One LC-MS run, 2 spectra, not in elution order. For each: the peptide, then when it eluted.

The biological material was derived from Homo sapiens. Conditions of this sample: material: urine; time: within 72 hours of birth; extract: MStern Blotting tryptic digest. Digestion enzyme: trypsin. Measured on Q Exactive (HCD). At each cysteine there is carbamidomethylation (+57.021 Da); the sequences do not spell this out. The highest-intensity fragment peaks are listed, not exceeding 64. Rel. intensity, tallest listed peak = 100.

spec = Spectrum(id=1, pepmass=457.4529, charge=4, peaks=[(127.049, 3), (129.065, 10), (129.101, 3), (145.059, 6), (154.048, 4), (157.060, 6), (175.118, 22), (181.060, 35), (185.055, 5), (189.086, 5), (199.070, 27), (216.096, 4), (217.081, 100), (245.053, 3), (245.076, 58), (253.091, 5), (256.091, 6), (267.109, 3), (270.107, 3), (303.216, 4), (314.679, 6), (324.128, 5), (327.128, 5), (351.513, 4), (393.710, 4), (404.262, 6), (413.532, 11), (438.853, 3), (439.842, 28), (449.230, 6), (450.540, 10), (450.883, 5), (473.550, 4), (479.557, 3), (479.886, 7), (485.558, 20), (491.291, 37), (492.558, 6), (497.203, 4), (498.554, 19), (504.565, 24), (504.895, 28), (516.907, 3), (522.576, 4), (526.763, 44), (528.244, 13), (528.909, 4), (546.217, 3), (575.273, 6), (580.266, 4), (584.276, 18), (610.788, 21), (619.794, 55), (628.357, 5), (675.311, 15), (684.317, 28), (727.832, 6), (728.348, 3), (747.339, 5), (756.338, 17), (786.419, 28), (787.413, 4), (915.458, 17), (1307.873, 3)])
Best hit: DEAGSEADHEGTHSTKR (99%)
Fragment ions: 127.049 -> internal GS-H2O | 129.065 -> internal AG | 145.059 -> internal GS | 175.118 -> y1 | 189.086 -> internal ST | 216.096 -> internal AGS | 217.081 -> a2 | 245.076 -> b2 | 253.091 -> internal DH | 267.109 -> internal HE | 303.216 -> y2 | 314.679 -> y5^2+ | 324.128 -> internal ADH | 351.513 -> y9^3+ | 393.710 -> y7^2+ | 404.262 -> y3 | 413.532 -> y11^3+ | 449.230 -> y8-H2O^2+ | 485.558 -> y13^3+ | 491.291 -> y4 | 504.565 -> y14^3+ | 504.895 -> y14^3+ isotope | 526.763 -> y9^2+ | 528.244 -> y15^3+ | 575.273 -> y10-H2O^2+ | 584.276 -> y10^2+ | 610.788 -> y11-H2O^2+ | 619.794 -> y11^2+ | 628.357 -> y5 | 675.311 -> y12-H2O^2+ | 684.317 -> y12^2+ | 727.832 -> y13^2+ | 747.339 -> y14-H2O^2+ | 756.338 -> y14^2+ | 786.419 -> y7 | 915.458 -> y8
Retention time: 6.8 min

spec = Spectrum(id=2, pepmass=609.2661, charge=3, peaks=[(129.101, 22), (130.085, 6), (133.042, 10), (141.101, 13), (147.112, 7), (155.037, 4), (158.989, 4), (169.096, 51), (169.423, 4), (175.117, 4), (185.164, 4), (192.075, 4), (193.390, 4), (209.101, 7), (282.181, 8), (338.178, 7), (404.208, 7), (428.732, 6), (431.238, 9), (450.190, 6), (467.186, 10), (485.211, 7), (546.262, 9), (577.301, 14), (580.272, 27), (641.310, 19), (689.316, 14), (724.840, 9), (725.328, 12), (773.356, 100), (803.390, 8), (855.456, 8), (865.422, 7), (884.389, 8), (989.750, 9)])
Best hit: AHEEICTTNEGVM[Oxidation]YR (99%)
Fragment ions: 133.042 -> C(cam) immonium | 175.117 -> y1 | 209.101 -> b2 | 338.178 -> y2 | 467.186 -> b4 | 485.211 -> y3 | 577.301 -> y5-CH4SO | 580.272 -> b5 | 641.310 -> y5 | 884.389 -> y7
Retention time: 17.9 min